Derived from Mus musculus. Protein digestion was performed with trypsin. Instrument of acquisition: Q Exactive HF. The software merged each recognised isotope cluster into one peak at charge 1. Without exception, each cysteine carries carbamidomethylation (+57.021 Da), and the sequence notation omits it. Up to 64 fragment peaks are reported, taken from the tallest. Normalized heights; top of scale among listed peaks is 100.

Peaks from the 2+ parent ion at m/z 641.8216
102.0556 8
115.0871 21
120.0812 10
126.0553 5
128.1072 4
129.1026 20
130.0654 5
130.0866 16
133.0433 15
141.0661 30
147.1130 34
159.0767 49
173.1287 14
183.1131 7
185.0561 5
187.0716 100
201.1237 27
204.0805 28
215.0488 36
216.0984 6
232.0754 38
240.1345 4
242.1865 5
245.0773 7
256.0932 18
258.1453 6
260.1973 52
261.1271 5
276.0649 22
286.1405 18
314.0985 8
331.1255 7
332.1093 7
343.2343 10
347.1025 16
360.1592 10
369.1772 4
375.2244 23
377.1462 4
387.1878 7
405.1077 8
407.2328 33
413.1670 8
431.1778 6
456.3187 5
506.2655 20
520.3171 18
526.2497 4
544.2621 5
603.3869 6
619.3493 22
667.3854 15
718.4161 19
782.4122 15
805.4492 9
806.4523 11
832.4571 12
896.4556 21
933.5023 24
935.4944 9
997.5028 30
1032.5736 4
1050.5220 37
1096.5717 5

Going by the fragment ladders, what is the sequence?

The neutral mass of the precursor (m/z 641.8216, 2+) is 1281.629 Da.

y ladder as read from the C-terminus, with water plus a proton (19.018) as the base:
y1 147.1130: +128.0952 = K
y2 260.1973: +113.0843 = L/I
y3 407.2328: +147.0355 = M(+15.99)
y4 520.3171: +113.0843 = L/I
y5 667.3854: +147.0683 = F
y6 782.4122: +115.0268 = D
y7 896.4556: +114.0434 = N
y8 997.5028: +101.0472 = T
y9 1096.5717: +99.0689 = V
What remains between the final y ion and the whole peptide (MH+)? 186.06 = perhaps W, or A + D, or E + G (order unknown)

Series: b; read from: N-terminus; start: a proton (1.007):
b? 187.0716: +186.0643 = perhaps W, or A + D, or E + G (order unknown)
b? 286.1405: +99.0689 = V
b? 387.1878: +101.0473 = T

Reading, N- to C-terminus: [186.0643 Da]VTNDFLM[Oxidation]LK (unresolved stretches are given as masses). L = Leu or Ile.

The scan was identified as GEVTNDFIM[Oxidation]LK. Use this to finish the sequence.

- GE: calculated 186.064, observed 186.0643
The whole peptide comes to 1281.627 Da, against 1281.629 measured.

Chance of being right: 0.99
Identified fragments:
102.06	imm(E)
120.08	imm(F)
129.10	y1-H2O
130.09	y1-NH3
147.11	y1
159.08	a2
173.13	internal VT-CO
183.11	internal VT-H2O
187.07	b2
201.12	internal VT
216.10	internal TN
242.19	y2-H2O
258.15	a3
260.20	y2
261.13	internal IM[Oxidation]
286.14	b3
331.13	internal TND
343.23	y3-CH4SO
369.18	b4-H2O
377.15	internal NDF
387.19	b4
407.23	y3
456.32	y4-CH4SO
520.32	y4
603.39	y5-CH4SO
667.39	y5
718.42	y6-CH4SO
782.41	y6
832.46	y7-CH4SO
896.46	y7
933.50	y8-CH4SO
997.50	y8
1032.57	y9-CH4SO
1096.57	y9